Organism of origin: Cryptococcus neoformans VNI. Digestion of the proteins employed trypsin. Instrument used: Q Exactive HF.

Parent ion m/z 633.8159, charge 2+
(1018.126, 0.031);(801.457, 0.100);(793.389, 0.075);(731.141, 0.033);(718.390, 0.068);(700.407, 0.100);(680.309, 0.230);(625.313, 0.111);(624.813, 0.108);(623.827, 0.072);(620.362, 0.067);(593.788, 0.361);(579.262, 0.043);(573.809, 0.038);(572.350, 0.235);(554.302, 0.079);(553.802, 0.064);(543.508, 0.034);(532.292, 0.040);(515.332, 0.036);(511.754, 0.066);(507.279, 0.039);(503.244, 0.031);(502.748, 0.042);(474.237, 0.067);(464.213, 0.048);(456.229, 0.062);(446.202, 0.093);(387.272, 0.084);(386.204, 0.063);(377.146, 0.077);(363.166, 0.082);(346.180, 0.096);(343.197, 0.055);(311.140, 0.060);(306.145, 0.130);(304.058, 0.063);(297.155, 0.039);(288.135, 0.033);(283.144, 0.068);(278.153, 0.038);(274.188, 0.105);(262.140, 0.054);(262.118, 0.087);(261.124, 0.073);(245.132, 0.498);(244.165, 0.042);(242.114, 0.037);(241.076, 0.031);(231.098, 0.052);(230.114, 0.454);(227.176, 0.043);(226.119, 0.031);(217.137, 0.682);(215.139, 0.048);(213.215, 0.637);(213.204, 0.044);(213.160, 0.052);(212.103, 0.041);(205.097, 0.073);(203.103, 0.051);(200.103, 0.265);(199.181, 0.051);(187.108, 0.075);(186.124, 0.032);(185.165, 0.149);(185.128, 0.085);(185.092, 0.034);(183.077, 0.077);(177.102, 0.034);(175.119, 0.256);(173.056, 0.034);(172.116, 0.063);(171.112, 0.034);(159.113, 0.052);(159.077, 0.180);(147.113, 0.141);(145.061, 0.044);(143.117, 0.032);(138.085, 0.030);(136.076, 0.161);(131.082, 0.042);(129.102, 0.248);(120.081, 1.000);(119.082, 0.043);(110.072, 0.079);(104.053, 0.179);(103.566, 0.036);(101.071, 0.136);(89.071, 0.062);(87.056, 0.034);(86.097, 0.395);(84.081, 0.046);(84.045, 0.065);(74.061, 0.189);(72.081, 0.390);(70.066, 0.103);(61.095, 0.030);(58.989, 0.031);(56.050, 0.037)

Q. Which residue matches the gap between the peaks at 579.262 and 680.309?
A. A residue mass of 101.048, that of threonine (T), matches the observed gap of 101.047.

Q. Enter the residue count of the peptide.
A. 11 residues long.

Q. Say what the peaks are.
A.
147.113: y1
262.140: y2
579.262: y5
680.309: y6
793.389: y7
511.754: y9++
245.132: b2
346.180: b3
474.237: b4
129.102: y1-H2O
502.748: y9-H2O++
503.244: y9-NH3++
456.229: b4-H2O
217.137: a2
624.813: prec-H2O++
343.197: internal-LTQ
74.061: T immonium
84.045: Q-NH3 immonium
84.081: K-NH3 immonium
86.097: L/I immonium
101.071: Q immonium
104.053: M immonium
625.313: prec-H2O++ isotope

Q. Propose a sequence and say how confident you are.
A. MLTQITDTTDK (prob. 99%)

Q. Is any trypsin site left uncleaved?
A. None present.

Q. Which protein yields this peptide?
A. Dihydroxyacetone kinase (CNAG_02799, J9VIA1), residues 243 to 253.